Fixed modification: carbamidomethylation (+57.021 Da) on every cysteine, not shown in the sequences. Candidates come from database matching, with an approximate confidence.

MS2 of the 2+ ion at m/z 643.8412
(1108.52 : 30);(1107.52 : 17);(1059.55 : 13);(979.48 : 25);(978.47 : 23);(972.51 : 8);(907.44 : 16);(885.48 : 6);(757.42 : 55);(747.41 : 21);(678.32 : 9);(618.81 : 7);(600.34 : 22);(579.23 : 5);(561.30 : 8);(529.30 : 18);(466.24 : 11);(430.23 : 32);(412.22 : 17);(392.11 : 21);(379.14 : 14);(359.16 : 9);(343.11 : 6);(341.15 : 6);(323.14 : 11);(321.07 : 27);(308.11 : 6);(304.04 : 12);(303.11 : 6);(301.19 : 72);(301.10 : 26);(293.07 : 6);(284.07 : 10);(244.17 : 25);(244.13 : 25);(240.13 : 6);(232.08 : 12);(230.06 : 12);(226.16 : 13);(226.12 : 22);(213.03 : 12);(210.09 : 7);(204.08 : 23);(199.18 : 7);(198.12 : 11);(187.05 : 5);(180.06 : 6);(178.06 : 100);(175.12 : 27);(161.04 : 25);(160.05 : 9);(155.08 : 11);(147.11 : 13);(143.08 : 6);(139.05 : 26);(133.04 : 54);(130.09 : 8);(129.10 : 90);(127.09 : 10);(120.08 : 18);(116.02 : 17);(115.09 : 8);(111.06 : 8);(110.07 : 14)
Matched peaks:
111.06 b_2-H2O
175.12 y_1
561.30 y_5
757.42 y_7
885.48 y_8
972.51 y_9
1059.55 y_10
Best candidate: AGVSSQPVSLADR
Match confidence: probable, 90%
Modified residues: none | Elemental formula: C53H91N17O20 | Explained intensity: 10% | Backbone bonds with an ion: 6 of 12 | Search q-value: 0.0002 | Protein match: Endosome/lysosome-associated apoptosis and autophagy regulator 1 (Elapor1, A2AFS3) | Position in protein: 749-761
Further peaks fit a co-eluting peptide: CCAADDKEACFAVEGPK/3 at m/z 643.27, with y_1 147.11, y_2 244.17, y_3 301.19, b_2 321.07, b_3 392.11, y_4 430.23, y_5 529.30, y_6 600.34, y_7 747.41, y_8 907.44, y_9 978.47, y_10 1107.52

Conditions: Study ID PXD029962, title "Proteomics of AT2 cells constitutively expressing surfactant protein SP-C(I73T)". In terms of species, the sample is from Mus musculus. Conditions of this sample: strain: C57BL/6J; material: isolated lung alveolar type 2 cells; genotype: Sftpc I73T knock-in with Emc3 deletion in AT2 cells (I73T/CreERT;Emc3 flox/flox). Digestion enzyme: trypsin. Instrument: Q Exactive HF; fragmentation: HCD.